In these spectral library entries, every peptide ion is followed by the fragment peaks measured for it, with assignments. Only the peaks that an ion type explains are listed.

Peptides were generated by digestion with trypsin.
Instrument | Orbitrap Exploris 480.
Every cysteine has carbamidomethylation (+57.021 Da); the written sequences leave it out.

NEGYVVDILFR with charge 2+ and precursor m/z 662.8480
* 120.081 | 90 immonium F
* 136.076 | 125 immonium Y
* 175.119 | 121 y1
* 193.097 | 25 int(GY-CO)
* 201.124 | 32 int(DI-CO)
* 216.098 | 205 a2
* 221.092 | 25 int(GY)
* 226.083 | 122 b2-H2O
* 227.067 | 28 b2-NH3
* 229.118 | 37 int(DI)
* 233.166 | 39 int(LF-CO)
* 244.093 | 377 b2
* 261.161 | 20 int(LF)
* 283.104 | 18 b3-H2O
* 284.088 | 58 b3-NH3
* 301.114 | 248 b3
* 305.161 | 56 y2-NH3
* 314.172 | 17 int(VVD)
* 320.161 | 21 int(GYV)
* 322.188 | 48 y2
* 328.187 | 21 int(VDI)
* 332.124 | 36 int(EGY-H2O)
* 350.136 | 19 int(EGY)
* 418.245 | 39 y3-NH3
* 435.271 | 79 y3
* 436.182 | 78 a4
* 447.151 | 27 b4-NH3
* 464.177 | 65 b4
* 548.355 | 418 y4
* 762.450 | 687 y6
* 861.519 | 722 y7
* 1024.582 | 267 y8
* 1081.603 | 999 y9
Estimated confidence: 0.99

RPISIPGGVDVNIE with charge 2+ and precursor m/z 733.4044
* 148.061 | 24 y1
* 187.108 | 31 int(VD-CO)
* 200.139 | 73 int(NI-CO)
* 212.103 | 10 int(PGG)
* 214.119 | 23 int(VN)
* 215.103 | 31 int(VD)
* 228.135 | 49 int(NI)
* 261.145 | 68 y2
* 311.172 | 12 int(PGGV)
* 329.146 | 38 int(DVN)
* 358.160 | 11 y3-NH3
* 367.245 | 17 b3
* 375.186 | 15 y3
* 426.198 | 139 int(PGGVD)
* 454.277 | 32 b4
* 525.268 | 19 int(PGGVDV)
* 539.366 | 125 a5
* 567.361 | 332 b5
* 721.435 | 36 b7
* 778.456 | 136 b8
* 849.530 | 105 a9
* 877.526 | 178 b9
* 882.421 | 24 y9-NH3
* 899.448 | 37 y9
* 974.541 | 17 b10-H2O
* 975.530 | 20 b10-NH3
* 992.552 | 999 b10
* 1063.621 | 33 a11
* 1091.621 | 223 b11
* 1177.670 | 96 a12
* 1187.650 | 30 b12-H2O
* 1188.642 | 36 b12-NH3
* 1205.664 | 573 b12
* 1318.745 | 98 b13
Estimated confidence: 0.99

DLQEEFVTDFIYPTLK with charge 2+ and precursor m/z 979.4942
* 120.081 | 106 immonium F
* 129.102 | 66 y1-H2O
* 136.076 | 58 immonium Y
* 147.113 | 84 y1
* 201.123 | 330 a2
* 229.118 | 178 b2
* 230.113 | 66 int(QE-CO)
* 258.109 | 197 int(QE)
* 357.177 | 284 b3
* 361.245 | 76 y3
* 364.150 | 80 int(TDF)
* 387.152 | 138 int(QEE)
* 440.286 | 105 y4-H2O
* 458.297 | 999 y4
* 477.232 | 57 int(EFVT)
* 486.221 | 194 b4
* 615.259 | 148 b5
* 621.360 | 541 y5
* 734.445 | 77 y6
* 762.327 | 88 b6
* 856.427 | 59 y14-H2O^2
* 881.515 | 189 y7
* 996.541 | 203 y8
* 1097.589 | 621 y9
* 1196.661 | 518 y10
* 1343.723 | 423 y11
* 1472.771 | 125 y12
* 1601.817 | 110 y13
Estimated confidence: 0.99